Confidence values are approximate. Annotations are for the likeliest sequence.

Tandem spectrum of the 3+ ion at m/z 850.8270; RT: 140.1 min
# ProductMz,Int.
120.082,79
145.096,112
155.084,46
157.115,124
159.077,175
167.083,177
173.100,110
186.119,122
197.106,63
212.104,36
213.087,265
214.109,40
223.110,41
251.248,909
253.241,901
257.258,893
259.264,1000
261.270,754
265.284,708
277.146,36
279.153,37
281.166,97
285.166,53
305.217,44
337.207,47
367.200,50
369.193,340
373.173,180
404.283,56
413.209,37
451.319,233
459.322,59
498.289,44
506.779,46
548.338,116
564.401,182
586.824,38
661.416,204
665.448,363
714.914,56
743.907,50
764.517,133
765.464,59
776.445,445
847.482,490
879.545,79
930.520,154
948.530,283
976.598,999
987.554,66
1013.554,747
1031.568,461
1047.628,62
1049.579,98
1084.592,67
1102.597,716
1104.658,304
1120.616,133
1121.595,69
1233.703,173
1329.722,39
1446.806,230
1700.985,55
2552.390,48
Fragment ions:
451.319	y1
564.401	y2
665.448	y3
764.517	y4
879.545	y5
976.598	y6
1047.628	y7
1104.658	y8
404.283	b1
548.338	b3
661.416	b4
776.445	b5
847.482	b6
948.530	b7
1049.579	b8
1120.616	b9
1233.703	b10
1446.806	b12
930.520	b7-H2O
1031.568	b8-H2O
1102.597	b9-H2O
1329.722	b11-H2O
213.087	int PD
373.173	int SGID
Peptide: (+304.21)-VSGIDATTALNVGAPDVTLK(+304.21)
Estimated confidence: 99%
Alternatives: n/a
Modified residues: a TMTpro tag on the N-terminus and a TMTpro tag on K20
Chemical formula: C100[13C]14H194N24[15N]4O36
Calculated mass: 2549.4562 Da
Mass error: +1.2 ppm
Intensity explained: 43%
Cleavages seen: 17 of 19
Neutral mass: 2549.459 Da

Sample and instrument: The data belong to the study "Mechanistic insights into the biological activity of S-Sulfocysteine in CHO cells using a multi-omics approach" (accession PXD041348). The sample was taken from Cricetulus griseus. Sample details: run type: fraction series; strain: CHO-K1 GS; material: cells; extract: tryptic peptides, high pH reversed-phase fraction; fraction: fraction 3. Proteins were proteolysed with trypsin. The instrument used was timsTOF Pro.